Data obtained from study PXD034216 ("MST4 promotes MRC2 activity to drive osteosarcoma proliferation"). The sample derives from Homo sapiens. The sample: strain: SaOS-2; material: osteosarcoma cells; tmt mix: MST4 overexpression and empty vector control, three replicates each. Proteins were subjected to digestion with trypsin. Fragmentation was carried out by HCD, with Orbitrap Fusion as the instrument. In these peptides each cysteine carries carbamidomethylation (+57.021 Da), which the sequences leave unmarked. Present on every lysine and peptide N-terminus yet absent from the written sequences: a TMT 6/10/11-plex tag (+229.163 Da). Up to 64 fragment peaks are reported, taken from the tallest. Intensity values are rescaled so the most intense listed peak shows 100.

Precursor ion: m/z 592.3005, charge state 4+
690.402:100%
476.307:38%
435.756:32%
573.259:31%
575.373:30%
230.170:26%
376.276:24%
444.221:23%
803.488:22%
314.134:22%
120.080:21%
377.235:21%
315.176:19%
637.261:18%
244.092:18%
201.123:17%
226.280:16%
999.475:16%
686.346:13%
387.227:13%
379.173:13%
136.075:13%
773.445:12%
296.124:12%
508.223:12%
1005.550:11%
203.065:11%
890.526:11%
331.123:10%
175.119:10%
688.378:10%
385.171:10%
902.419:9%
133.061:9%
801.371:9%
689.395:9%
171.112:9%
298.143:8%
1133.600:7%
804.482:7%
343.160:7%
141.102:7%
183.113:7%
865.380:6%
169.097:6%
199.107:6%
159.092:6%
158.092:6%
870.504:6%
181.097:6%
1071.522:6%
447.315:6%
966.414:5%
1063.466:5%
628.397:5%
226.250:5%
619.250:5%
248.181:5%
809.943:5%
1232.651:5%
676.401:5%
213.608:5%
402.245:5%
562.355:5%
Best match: FVVDLSDQVAPTDIEEGM[+15.9949]R
Match probability: 0.99
Modifications: oxidation on M18
Theoretical neutral mass: 2365.1674 Da
Bonds covered: 16 of 18
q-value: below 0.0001
Measured neutral mass: 2365.173 Da
Order not fixed by the main ion series: D13-I14, G17-M18
Peak identities: 120.08 -> F immonium; 141.10 -> int. AP-CO; 158.09 -> y1-NH3; 169.10 -> int. AP; 171.11 -> int. VA; 175.12 -> y1; 181.10 -> int. PT-H2O; 183.11 -> int. LS-H2O; 199.11 -> int. PT; 201.12 -> int. LS; 203.07 -> int. SD; 230.17 -> whole tag; 244.09 -> int. DQ; 296.12 -> int. PTD-H2O; 314.13 -> int. PTD; 315.18 -> y3-CH4SO; 331.12 -> int. SDQ; 343.16 -> int. DQV; 377.24 -> b1; 379.17 -> y3; 385.17 -> int. APTD; 444.22 -> y4-CH4SO; 476.31 -> b2; 508.22 -> y4; 573.26 -> y5-CH4SO; 575.37 -> b3; 619.25 -> y5-H2O; 637.26 -> y5; 686.35 -> y6-CH4SO; 690.40 -> b4; 801.37 -> y7-CH4SO; 803.49 -> b5; 865.38 -> y7; 890.53 -> b6; 902.42 -> y8-CH4SO; 966.41 -> y8; 999.48 -> y9-CH4SO; 1005.55 -> b7; 1063.47 -> y9; 1133.60 -> b8; 1232.65 -> b9